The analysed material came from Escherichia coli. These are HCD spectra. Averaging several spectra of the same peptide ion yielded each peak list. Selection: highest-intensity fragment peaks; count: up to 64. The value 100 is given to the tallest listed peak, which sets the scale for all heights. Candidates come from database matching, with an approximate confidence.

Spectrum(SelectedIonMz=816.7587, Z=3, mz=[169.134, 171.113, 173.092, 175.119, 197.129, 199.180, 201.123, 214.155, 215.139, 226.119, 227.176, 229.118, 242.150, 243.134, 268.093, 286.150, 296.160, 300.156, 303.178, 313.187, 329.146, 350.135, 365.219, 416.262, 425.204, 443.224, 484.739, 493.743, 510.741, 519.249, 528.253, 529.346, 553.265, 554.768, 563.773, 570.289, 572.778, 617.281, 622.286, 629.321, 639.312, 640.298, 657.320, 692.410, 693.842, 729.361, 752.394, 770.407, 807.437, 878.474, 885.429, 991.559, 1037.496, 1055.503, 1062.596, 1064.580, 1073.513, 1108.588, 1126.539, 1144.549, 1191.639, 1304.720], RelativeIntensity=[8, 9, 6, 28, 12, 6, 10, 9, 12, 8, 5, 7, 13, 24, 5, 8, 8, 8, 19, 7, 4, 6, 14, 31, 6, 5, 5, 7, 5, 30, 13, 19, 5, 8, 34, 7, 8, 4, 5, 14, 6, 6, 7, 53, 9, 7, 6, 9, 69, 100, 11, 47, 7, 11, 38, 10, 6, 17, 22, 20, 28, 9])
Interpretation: QLAEQSLDTSALEALADYIIQR - firm, 99%
Formula: C106H174N28O38
Protein: Farnesyl diphosphate synthase (ispA, P22939)
Position in protein: 276-297
Protein's organism: Escherichia coli
Residues the ladder does not order: Q1-L2, E4-Q5, T9-S10
Fragment matches: y1 at 175.119 | internal-II-CO at 199.180 | internal-SL at 201.123 | a2 at 214.155 | internal-LE-CO at 215.139 | internal-II at 227.176 | internal-LD at 229.118 | b2 at 242.150 | internal-LE at 243.134 | y2-NH3 at 286.150 | b3-NH3 at 296.160 | internal-LAD at 300.156 | y2 at 303.178 | b3 at 313.187 | internal-AEQ at 329.146 | internal-ADY at 350.135 | y3 at 416.262 | b4-NH3 at 425.204 | y4 at 529.346 | b5-NH3 at 553.265 | b5 at 570.289 | a6 at 629.321 | b6-H2O at 639.312 | b6-NH3 at 640.298 | b6 at 657.320 | y5 at 692.410 | b7-H2O at 752.394 | b7 at 770.407 | y6 at 807.437 | y7 at 878.474 | b8 at 885.429 | y8 at 991.559 | b10-H2O at 1055.503 | y9 at 1062.596 | b10 at 1073.513 | b11-H2O at 1126.539 | b11 at 1144.549 | y10 at 1191.639 | y11 at 1304.720